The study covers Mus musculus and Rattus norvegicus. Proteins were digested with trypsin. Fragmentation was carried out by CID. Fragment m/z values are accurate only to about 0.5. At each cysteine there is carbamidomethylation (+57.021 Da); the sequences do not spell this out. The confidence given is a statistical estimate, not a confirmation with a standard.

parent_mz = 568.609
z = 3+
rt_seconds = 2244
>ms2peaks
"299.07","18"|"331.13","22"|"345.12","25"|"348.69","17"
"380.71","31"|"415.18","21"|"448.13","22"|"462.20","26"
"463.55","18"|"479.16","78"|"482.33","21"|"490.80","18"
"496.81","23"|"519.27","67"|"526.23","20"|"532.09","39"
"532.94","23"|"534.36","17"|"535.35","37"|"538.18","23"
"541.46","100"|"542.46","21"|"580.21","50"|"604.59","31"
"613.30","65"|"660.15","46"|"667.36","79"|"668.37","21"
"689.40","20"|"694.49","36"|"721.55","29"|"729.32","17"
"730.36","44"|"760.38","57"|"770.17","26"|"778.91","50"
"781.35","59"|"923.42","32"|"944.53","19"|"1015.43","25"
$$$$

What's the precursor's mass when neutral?
From (m/z − 1.00728) × 3 we get 1702.805 Da.

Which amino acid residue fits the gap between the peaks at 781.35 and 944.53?
A residue mass of 163.06, that of tyrosine (Y), matches the observed gap of 163.18.

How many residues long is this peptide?
Number of residues: 15.

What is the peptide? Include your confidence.
M(+15.99)PPHPLAYNSTANFK (confidence 0.99)

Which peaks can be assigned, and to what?
mz,ion
580.21,y5
667.36,y6
781.35,y7
944.53,y8
1015.43,y9
730.36,y13^2+
778.91,y14^2+
689.40,b6
345.12,b6^2+
760.38,b7
380.71,b7^2+
923.42,b8
519.27,b9^2+
721.55,y13-H2O^2+
462.20,b8^2+ or y4-NH3
479.16,b4 or y4
613.30,y11^2+ or b11^2+
668.37,y6 13C

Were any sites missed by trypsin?
Zero missed sites.

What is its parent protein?
Protein shisa-9 (Shisa9, Q9CZN4, Mus musculus), residues 355 to 369 (not unique: other genes encoding it, 1).

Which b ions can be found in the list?
b6, b7, b8 and b9.